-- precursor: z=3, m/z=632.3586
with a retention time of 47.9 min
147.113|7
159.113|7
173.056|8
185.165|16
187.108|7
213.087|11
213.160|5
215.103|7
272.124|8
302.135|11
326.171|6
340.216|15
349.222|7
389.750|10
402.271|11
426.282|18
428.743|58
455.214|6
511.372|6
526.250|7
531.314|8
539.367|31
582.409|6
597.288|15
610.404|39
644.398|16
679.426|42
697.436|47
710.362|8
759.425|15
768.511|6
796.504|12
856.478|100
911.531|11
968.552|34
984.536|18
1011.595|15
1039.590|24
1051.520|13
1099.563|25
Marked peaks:
147.113 → y1
402.271 → y4
531.314 → y5
644.398 → y6
759.425 → y7
856.478 → y8
428.743 → y8(2+)
984.536 → y10
1099.563 → y11
426.282 → b4
539.367 → b5
610.404 → b6
697.436 → b7
349.222 → b7(2+)
796.504 → b8
911.531 → b9
968.552 → b10
1039.590 → b11
679.426 → b7-18
340.216 → b7-18(2+)
389.750 → b8-18(2+)
511.372 → a5
582.409 → a6
768.511 → a8
1011.595 → a11
159.113 → internal-SV-28
173.056 → internal-DG
185.165 → internal-IV-28
187.108 → internal-SV
213.087 → internal-PD
213.160 → internal-IV
215.103 → internal-VD
272.124 → internal-VDG
302.135 → internal-SVD
326.171 → internal-PDI
455.214 → internal-PDIE
526.250 → internal-PDIEA
597.288 → internal-PDIEAA
Candidates:
  RGIVIASVDGAPDIEAALK - firm, 99%
Theoretical neutral mass: 1894.0524 Da
Precursor mass error: +0.8 ppm
Explained intensity: 97%
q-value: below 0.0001
Protein: ABC transporter (frcB, Q0K137)
Residues: 250-268
Organism: Cupriavidus necator

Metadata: The material is from Cupriavidus necator H16. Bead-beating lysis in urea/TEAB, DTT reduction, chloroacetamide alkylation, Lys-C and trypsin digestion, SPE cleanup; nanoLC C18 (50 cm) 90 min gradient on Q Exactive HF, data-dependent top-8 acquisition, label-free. Recorded for this sample: strain: H16 (DSM 428); genome: GCA_000009285.2; material: whole cells; setting: chemostat steady state; medium: minimal medium, ammonium limitation (fructose carbon source); dilution rate: 0.25 per hour. Protein cleavage by trypsin. For these measurements the instrument was Q Exactive HF and fragmentation was done by HCD.